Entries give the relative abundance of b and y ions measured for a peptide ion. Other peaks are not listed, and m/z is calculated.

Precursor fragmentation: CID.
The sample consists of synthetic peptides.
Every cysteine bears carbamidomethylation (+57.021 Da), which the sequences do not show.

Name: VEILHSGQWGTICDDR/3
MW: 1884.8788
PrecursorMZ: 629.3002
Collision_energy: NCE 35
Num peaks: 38
229.118 178 b2
283.105 32 y4²⁺
290.146 318 y2
339.647 96 y5²⁺
340.192 7 b6²⁺
342.202 70 b3
390.171 49 y6²⁺
405.173 121 y3
418.682 79 y7²⁺
432.732 137 b8²⁺
455.286 53 b4
511.722 470 y8²⁺
525.772 330 b9²⁺
554.283 262 b10²⁺
565.203 999 y4
575.751 43 y9²⁺
592.345 140 b5
604.807 420 b11²⁺
647.778 129 y11²⁺
661.349 191 b12²⁺
678.288 256 y5
679.377 90 b6
736.399 17 b7
741.364 100 b13²⁺
772.849 52 y13²⁺
779.335 209 y6
798.877 48 b14²⁺
829.391 458 y14²⁺
836.357 238 y7
856.391 59 b15²⁺
864.457 278 b8
893.912 9 y15²⁺
1022.436 73 y8
1050.537 157 b9
1107.558 30 b10
1207.516 2 y10
1208.606 39 b11
1321.690 15 b12

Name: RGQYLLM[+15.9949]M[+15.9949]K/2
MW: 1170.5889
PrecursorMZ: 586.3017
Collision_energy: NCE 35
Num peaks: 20
214.130 1 b2
294.148 7 y2
309.672 1 b5²⁺
334.180 1 y5²⁺
342.188 1 b3
366.214 1 b6²⁺
415.711 1 y6²⁺
439.731 6 b7²⁺
441.184 7 y3
479.740 1 y7²⁺
505.252 7 b4
554.268 999 y4
618.336 15 b5
667.352 4 y5
731.420 27 b6
830.415 2 y6
878.455 22 b7
958.474 1 y7
1015.495 3 y8
1025.491 8 b8

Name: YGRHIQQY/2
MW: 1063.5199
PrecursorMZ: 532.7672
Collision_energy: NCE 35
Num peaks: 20
182.081 31 y1
221.092 3 b2
257.630 16 b4²⁺
310.140 91 y2
314.172 12 b5²⁺
344.674 1 y5²⁺
377.193 73 b3
378.201 179 b6²⁺
422.725 20 y6²⁺
438.198 45 y3
442.230 999 b7²⁺
451.236 97 y7²⁺
514.252 92 b4
551.282 12 y4
627.336 409 b5
688.341 43 y5
755.395 469 b6
844.442 6 y6
883.453 15 b7
901.464 11 y7

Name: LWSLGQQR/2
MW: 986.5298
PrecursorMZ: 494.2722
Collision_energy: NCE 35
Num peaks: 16
175.119 11 y1
300.171 477 b2
301.174 55 y5²⁺
303.178 31 y2
344.690 7 y6²⁺
387.203 80 b3
431.236 36 y3
437.730 69 y7²⁺
488.258 216 y4
500.287 3 b4
557.308 11 b5
601.342 111 y5
685.367 16 b6
688.374 999 y6
813.425 12 b7
874.453 16 y7

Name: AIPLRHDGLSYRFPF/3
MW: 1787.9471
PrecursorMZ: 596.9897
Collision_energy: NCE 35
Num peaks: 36
185.128 18 b2
263.139 10 y2
276.187 1 b5²⁺
282.181 2 b3
344.716 3 b6²⁺
365.190 2 y5²⁺
395.265 72 b4
402.230 11 b7²⁺
408.706 11 y6²⁺
410.207 4 y3
430.741 19 b8²⁺
465.248 6 y7²⁺
487.283 35 b9²⁺
530.799 18 b10²⁺
551.272 13 y9²⁺
551.366 13 b5
566.309 17 y4
612.330 2 b11²⁺
688.425 9 b6
690.381 9 b12²⁺
697.852 12 y11²⁺
729.372 32 y5
754.394 32 y12²⁺
763.915 12 b13²⁺
802.920 771 y13²⁺
803.452 999 b7
812.441 9 b14²⁺
816.404 72 y6
859.462 3 y14²⁺
860.474 2 b8
929.488 11 y7
973.558 1 b9
986.509 27 y8
1060.590 1 b10
1101.536 3 y9
1238.595 1 y10

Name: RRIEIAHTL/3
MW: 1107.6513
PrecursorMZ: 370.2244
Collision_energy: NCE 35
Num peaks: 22
132.102 14 y1
157.108 12 b2²⁺
185.608 1 y3²⁺
213.650 4 b3²⁺
221.126 1 y4²⁺
277.668 2 y5²⁺
278.172 54 b4²⁺
334.714 31 b5²⁺
342.190 1 y6²⁺
370.208 39 y3
370.232 39 b6²⁺
398.732 1 y7²⁺
438.762 999 b7²⁺
441.246 6 y4
489.286 149 b8²⁺
554.330 7 y5
555.336 7 b4
668.420 3 b5
683.372 1 y6
739.457 7 b6
796.456 1 y7
876.516 1 b7

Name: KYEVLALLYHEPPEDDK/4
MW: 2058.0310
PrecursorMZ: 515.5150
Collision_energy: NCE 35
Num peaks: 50
147.113 5 y1
189.087 5 y3²⁺
211.108 9 b3²⁺
262.140 32 y2
292.166 12 b2
302.135 14 y5²⁺
317.184 76 b5²⁺
322.810 16 y8³⁺
350.661 28 y6²⁺
352.703 111 b6²⁺
377.165 18 y9³⁺
377.167 18 y3
409.245 234 b7²⁺
414.859 158 y10³⁺
415.182 158 y7²⁺
421.208 18 b3
452.554 513 y11³⁺
453.915 49 b11³⁺
465.787 435 b8²⁺
476.233 276 y12³⁺
483.712 64 y8²⁺
486.266 47 b12³⁺
506.209 258 y4
520.277 113 b4
546.951 17 y14³⁺
547.318 17 b9²⁺
565.243 999 y9²⁺
589.965 25 y15³⁺
599.973 22 b15³⁺
603.262 48 y5
615.848 33 b10²⁺
621.786 588 y10²⁺
633.361 222 b5
638.316 48 b16³⁺
644.319 37 y16³⁺
678.328 493 y11²⁺
680.369 117 b11²⁺
700.315 42 y6
704.398 300 b6
713.846 495 y12²⁺
728.895 25 b12²⁺
770.388 40 y13²⁺
777.422 1 b13²⁺
817.482 171 b7
829.357 14 y7
884.444 13 y15²⁺
899.457 4 b15²⁺
930.566 10 b8
966.416 7 y8
1093.629 2 b9

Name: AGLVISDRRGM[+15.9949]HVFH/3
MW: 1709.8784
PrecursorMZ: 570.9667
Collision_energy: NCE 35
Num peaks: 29
242.150 23 b3
270.140 5 y4²⁺
303.145 33 y2
341.218 28 b4
343.658 1 y5²⁺
372.168 30 y6²⁺
402.214 5 y3
450.219 3 y7²⁺
454.302 24 b5
513.296 8 b10²⁺
528.269 344 y8²⁺
539.273 14 y4
541.334 19 b6
585.783 8 y9²⁺
586.814 6 b11²⁺
629.299 26 y10²⁺
655.343 56 b12²⁺
656.361 71 b7
685.841 71 y11²⁺
686.308 71 y5
704.878 166 b13²⁺
735.375 107 y12²⁺
743.329 12 y6
778.412 999 b14²⁺
791.917 17 y13²⁺
812.462 5 b8
820.428 33 y14²⁺
899.430 1 y7
968.564 4 b9

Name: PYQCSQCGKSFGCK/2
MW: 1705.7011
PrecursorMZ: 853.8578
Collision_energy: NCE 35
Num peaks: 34
261.123 149 b2
307.143 101 y2
364.165 328 y3
389.182 439 b3
472.210 22 y8²⁺
511.233 507 y4
536.239 40 y9²⁺
549.213 227 b4
555.229 26 b9²⁺
579.755 52 y10²⁺
598.265 999 y5
636.245 104 b5
659.771 151 y11²⁺
672.279 17 b11²⁺
700.790 58 b12²⁺
723.800 611 y12²⁺
726.360 181 y6
764.303 334 b6
780.805 170 b13²⁺
783.382 621 y7
805.331 836 y13²⁺
924.334 191 b7
943.412 803 y8
981.355 118 b8
1071.471 246 y9
1109.450 644 b9
1158.503 696 y10
1196.482 209 b10
1318.534 814 y11
1343.551 412 b11
1400.572 167 b12
1446.592 150 y12
1560.603 39 b13
1609.656 21 y13

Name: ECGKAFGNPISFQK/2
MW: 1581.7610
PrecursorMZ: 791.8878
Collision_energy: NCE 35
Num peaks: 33
275.171 71 y2
290.081 43 b2
347.102 40 b3
375.666 7 b7²⁺
417.229 21 y7²⁺
422.240 137 y3
475.197 62 b4
481.213 7 b9²⁺
509.272 564 y4
519.274 9 y9²⁺
546.234 141 b5
554.793 21 y10²⁺
581.271 60 b11²⁺
618.840 129 y11²⁺
622.356 41 y5
647.351 438 y12²⁺
693.302 202 b6
718.835 86 b13²⁺
719.409 888 y6
727.366 677 y13²⁺
750.324 53 b7
833.452 130 y7
864.367 154 b8
890.473 847 y8
961.420 11 b9
1037.542 845 y9
1074.504 221 b10
1108.579 999 y10
1161.536 67 b11
1236.674 31 y11
1293.695 120 y12
1308.604 92 b12
1436.663 91 b13

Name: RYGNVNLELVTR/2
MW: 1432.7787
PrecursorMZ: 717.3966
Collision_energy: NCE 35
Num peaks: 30
276.167 54 y2
320.172 26 b2
352.677 3 b6²⁺
375.235 49 y3
377.193 24 b3
409.219 35 b7²⁺
472.282 12 y8²⁺
473.741 91 b8²⁺
488.319 812 y4
491.236 67 b4
529.304 3 y9²⁺
530.283 44 b9²⁺
557.814 3 y10²⁺
579.817 20 b10²⁺
590.305 81 b5
617.362 78 y5
630.341 46 b11²⁺
639.346 15 y11²⁺
704.347 141 b6
730.446 88 y6
817.432 116 b7
844.489 128 y7
943.557 100 y8
946.474 999 b8
1057.600 44 y9
1059.558 349 b9
1114.621 240 y10
1158.627 326 b10
1259.674 257 b11
1277.685 357 y11

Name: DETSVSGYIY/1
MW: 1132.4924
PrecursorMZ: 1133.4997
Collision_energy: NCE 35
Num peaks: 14
346.124 11 b3
433.157 3 b4
458.229 6 y3
515.250 5 y4
532.225 22 b5
602.282 63 y5
619.257 19 b6
676.278 19 b7
701.350 17 y6
788.383 32 y7
839.342 281 b8
889.430 46 y8
952.426 999 b9
1018.473 2 y9

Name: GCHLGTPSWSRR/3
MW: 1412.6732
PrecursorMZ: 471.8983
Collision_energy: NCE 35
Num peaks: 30
166.114 4 y2²⁺
175.119 53 y1
178.063 9 b3²⁺
218.059 49 b2
302.669 19 y4²⁺
313.639 30 b6²⁺
331.220 17 y2
346.185 11 y5²⁺
355.118 176 b3
362.166 4 b7²⁺
394.712 174 y6²⁺
405.682 37 b8²⁺
418.252 33 y3
445.236 86 y7²⁺
473.746 25 y8²⁺
498.721 11 b9²⁺
525.224 26 b5
530.288 859 y9²⁺
598.818 999 y10²⁺
604.331 17 y4
620.288 39 b11²⁺
626.271 40 b6
678.833 10 y11²⁺
691.363 12 y5
723.324 4 b7
788.416 20 y6
810.356 5 b8
889.464 14 y7
946.485 3 y8
996.436 2 b9